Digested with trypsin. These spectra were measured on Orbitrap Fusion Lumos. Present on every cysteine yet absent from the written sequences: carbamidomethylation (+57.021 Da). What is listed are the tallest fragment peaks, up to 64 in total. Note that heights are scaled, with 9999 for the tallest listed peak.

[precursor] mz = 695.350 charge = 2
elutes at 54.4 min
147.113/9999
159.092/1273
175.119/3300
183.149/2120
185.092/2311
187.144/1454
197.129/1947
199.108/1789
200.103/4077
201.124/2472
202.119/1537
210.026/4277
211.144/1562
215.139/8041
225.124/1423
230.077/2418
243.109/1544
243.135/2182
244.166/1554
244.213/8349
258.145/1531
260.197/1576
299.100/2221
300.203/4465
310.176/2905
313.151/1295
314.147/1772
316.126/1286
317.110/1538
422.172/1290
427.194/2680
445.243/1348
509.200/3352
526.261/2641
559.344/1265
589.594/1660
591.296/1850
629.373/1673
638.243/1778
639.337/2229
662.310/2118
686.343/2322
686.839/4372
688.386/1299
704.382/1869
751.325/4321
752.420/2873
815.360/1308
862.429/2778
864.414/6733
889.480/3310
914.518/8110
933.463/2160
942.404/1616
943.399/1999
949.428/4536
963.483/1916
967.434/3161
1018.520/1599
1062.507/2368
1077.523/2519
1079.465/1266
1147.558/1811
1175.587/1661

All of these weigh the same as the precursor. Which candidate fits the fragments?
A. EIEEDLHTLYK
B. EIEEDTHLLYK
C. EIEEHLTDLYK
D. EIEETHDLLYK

Candidate C. Matching the b and y ions to the spectrum gives 8 for A, 8 for B, 10 for C and 8 for D.

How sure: 0.99
Fragment matches: 147.113 y1; 215.139 a2; 225.124 b2-H2O; 243.135 b2; 310.176 y2; 445.243 y7++; 639.337 y5; 686.343 parent-H2O++; 686.839 parent-NH3++; 752.420 y6; 889.480 y7; 949.428 b8-H2O; 967.434 b8; 1018.520 y8; 1062.507 b9-H2O; 1147.558 y9